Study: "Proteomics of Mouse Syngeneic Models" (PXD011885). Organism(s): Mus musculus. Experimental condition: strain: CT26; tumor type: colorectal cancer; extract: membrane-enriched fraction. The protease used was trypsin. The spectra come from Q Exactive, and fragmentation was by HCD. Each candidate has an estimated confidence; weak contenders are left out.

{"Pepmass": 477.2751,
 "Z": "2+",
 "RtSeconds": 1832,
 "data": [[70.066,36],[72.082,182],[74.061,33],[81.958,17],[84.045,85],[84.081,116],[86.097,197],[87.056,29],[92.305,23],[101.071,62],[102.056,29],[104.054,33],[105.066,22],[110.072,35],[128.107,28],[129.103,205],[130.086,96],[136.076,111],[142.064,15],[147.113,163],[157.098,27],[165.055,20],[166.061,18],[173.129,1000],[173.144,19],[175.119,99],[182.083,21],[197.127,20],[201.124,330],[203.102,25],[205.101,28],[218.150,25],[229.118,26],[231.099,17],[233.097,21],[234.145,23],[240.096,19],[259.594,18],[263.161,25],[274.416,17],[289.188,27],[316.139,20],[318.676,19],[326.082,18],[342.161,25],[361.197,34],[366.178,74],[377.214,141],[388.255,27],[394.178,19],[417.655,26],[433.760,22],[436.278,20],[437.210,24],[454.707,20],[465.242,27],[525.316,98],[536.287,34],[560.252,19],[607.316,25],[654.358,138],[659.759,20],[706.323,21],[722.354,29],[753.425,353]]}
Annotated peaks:
m/z 147.113: y1 +K
m/z 218.150: y2 +A
m/z 289.188: y3 +A
m/z 388.255: y4 +V
m/z 525.316: y5 +H
m/z 263.161: y5++
m/z 654.358: y6 +E
m/z 753.425: y7 +V
m/z 377.214: y7++
m/z 433.760: y8++ +I
m/z 201.124: b2 +SI
m/z 129.103: y1-H2O
m/z 130.086: y1-NH3
m/z 318.676: y6-H2O++
m/z 173.129: a2
m/z 229.118: internal VE
m/z 366.178: internal VEH
m/z 72.082: imm V
m/z 84.045: imm E-H2O
m/z 84.081: imm K-NH3
m/z 86.097: imm L/I
m/z 102.056: imm E
m/z 110.072: imm H
ID: SIVEHVAAK
Assignment confidence: confident, 99%
Not ruled out: none in contention
Elemental formula: C42H72N12O13
Theoretical neutral mass: 952.5342 Da
Precursor error: +1.5 ppm
Share of listed intensity explained: 74%
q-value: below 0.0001
From protein: Phosphoserine phosphatase (Psph, Q99LS3)
Protein positions: 114-122
Measured neutral mass: 952.536 Da
Order taken from the database: none